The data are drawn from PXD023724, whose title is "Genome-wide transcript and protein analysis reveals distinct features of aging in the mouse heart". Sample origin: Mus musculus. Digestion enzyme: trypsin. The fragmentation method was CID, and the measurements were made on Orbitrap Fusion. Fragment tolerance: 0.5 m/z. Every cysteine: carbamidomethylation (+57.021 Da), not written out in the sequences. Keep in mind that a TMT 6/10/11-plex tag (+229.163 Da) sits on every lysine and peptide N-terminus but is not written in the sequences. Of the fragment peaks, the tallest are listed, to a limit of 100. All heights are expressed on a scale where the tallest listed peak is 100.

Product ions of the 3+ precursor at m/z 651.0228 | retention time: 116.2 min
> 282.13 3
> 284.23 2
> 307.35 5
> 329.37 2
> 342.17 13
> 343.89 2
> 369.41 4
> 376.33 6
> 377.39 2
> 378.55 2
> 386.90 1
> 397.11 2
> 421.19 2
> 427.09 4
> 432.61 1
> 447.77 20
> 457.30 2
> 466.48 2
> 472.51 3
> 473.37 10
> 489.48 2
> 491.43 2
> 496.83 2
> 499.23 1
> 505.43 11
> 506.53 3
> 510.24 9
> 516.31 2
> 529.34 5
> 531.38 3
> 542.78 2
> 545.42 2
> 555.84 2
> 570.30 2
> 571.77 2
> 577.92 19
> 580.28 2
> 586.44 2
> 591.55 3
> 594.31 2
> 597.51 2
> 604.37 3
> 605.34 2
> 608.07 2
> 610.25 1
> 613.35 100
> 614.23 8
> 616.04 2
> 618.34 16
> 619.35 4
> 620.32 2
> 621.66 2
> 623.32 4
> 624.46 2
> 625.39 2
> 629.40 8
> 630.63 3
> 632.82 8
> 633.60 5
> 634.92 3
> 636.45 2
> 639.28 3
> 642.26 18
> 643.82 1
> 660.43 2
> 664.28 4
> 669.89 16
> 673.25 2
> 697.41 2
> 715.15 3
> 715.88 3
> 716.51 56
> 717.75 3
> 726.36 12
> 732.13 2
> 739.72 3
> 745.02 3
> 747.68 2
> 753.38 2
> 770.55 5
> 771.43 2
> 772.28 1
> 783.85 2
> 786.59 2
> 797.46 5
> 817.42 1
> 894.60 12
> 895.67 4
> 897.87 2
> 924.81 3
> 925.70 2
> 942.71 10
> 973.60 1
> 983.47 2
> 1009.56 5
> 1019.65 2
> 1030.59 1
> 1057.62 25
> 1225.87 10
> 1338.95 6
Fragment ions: 307.35 y(5)++, 369.41 y(3)+, 447.77 y(8)++, 505.43 y(9)++, 529.34 b(7)++, 577.92 b(8)++, 613.35 y(5)+, 614.23 y(5)+ isotope, 618.34 y(11)++, 669.89 b(10)++, 716.51 b(4)+, 726.36 y(6)+, 797.46 y(7)+, 894.60 y(8)+, 895.67 y(8)+ isotope, 942.71 b(6)+, 1009.56 y(9)+, 1057.62 b(7)+, 1225.87 b(9)+, 1338.95 b(10)+
Peptide: IYPLPEDPAIPM(ox)PPR (confidence 0.99)
Formula: C88[13C]4H144N19[15N]O24S | Monoisotopic mass: 1950.0488 Da | Bonds covered: 7 of 14 | Protein match: Dysferlin (Dysf, Q9ESD7) | Protein positions: 1561-1575 | Species: Mus musculus | Precursor neutral mass: 1950.047 Da